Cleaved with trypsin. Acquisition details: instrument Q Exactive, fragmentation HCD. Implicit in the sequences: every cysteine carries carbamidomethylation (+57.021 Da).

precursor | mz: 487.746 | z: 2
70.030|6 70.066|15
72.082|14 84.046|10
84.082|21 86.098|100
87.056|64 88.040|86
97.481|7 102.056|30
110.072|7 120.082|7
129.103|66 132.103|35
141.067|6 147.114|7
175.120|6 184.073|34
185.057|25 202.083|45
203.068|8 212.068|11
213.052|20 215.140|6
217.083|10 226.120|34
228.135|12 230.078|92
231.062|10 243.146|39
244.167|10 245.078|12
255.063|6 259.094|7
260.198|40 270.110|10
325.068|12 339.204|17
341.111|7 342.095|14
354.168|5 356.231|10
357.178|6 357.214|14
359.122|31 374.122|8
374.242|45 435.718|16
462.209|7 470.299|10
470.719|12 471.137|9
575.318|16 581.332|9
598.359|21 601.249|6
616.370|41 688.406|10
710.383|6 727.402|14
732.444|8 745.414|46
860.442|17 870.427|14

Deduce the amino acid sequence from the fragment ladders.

With m/z 487.746 and charge 2+, the precursor has a neutral mass of 973.477 Da.

y series from the C-terminal end, starting value H2O + H+ (19.018):
y1 132.103: +113.085 = L/I
y2 260.198: +128.095 = K
y3 374.242: +114.044 = N
y5 616.370: +242.128 = maybe E + L/I, or K + N; order not shown
y6 745.414: +129.044 = E
y7 860.442: +115.028 = D
Subtract the last y ion from the whole peptide (MH+): 114.04 = N

b ions, from the N-terminus, starting at a proton (1.007):
b2 230.078: +229.071 = maybe D + N; order not shown
b3 359.122: +129.044 = E
b5 601.249: +242.127 = maybe E + L/I, or K + N; order not shown
Subtracting water and the last b ion from MH+: 355.23 = a gap, left open

What the steps support is NDE<gap 242.127>NKL; they leave the rest open. L is written for L/I.

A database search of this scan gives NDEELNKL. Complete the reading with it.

242.127 Da is EL, whose residues add up to 242.127.
The peptide's calculated mass is 973.472 Da.

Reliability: 0.99
Fragment ions: 132.103 y1+ | 260.198 y2+ | 374.242 y3+ | 244.167 y4++ | 616.370 y5+ | 745.414 y6+ | 860.442 y7+ | 230.078 b2+ | 359.122 b3+ | 601.249 b5+ | 356.231 y3-H2O+ | 357.214 y3-NH3+ | 470.299 y4-NH3+ | 598.359 y5-H2O+ | 727.402 y6-H2O+ | 212.068 b2-H2O+ | 213.052 b2-NH3+ | 341.111 b3-H2O+ | 342.095 b3-NH3+ | 471.137 b4-NH3+ | 87.056 a1+ | 202.083 a2+ | 217.083 int. DE-CO | 228.135 int. LN | 243.146 int. NK | 245.078 int. DE | 259.094 int. EE | 357.178 int. ELN | 374.122 int. DEE | 84.046 imm(E-H2O) | 84.082 imm(K-NH3) | 86.098 imm(L/I) | 88.040 imm(D) | 102.056 imm(E)